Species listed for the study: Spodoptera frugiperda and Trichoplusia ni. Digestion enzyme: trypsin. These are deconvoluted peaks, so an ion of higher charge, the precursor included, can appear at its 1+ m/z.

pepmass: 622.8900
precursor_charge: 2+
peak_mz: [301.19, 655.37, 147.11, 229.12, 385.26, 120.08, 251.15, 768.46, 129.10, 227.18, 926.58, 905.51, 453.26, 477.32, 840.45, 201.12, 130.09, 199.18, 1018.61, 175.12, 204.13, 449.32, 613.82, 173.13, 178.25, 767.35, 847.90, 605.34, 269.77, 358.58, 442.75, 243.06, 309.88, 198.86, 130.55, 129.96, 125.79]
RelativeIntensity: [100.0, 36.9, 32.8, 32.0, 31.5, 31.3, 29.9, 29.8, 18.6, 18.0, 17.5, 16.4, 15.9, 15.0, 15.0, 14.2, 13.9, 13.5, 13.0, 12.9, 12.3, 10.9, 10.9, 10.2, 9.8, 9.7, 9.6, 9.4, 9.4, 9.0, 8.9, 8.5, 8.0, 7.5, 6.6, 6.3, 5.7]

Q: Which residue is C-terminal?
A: Lysine [K].

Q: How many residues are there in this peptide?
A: It contains 12 residues.

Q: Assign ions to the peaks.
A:
129.10,y1-H2O
130.09,y1-NH3
147.11,y1
173.13,internal-SL-CO
199.18,a2
201.12,internal-SL
204.13,y2
227.18,b2
251.15,internal-LH
301.19,y3
453.26,y9++
477.32,b4
655.37,y7
768.46,y8
905.51,y9
926.58,b9-H2O
1018.61,y10

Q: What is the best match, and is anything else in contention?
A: IILHLGPSLPGK - 99%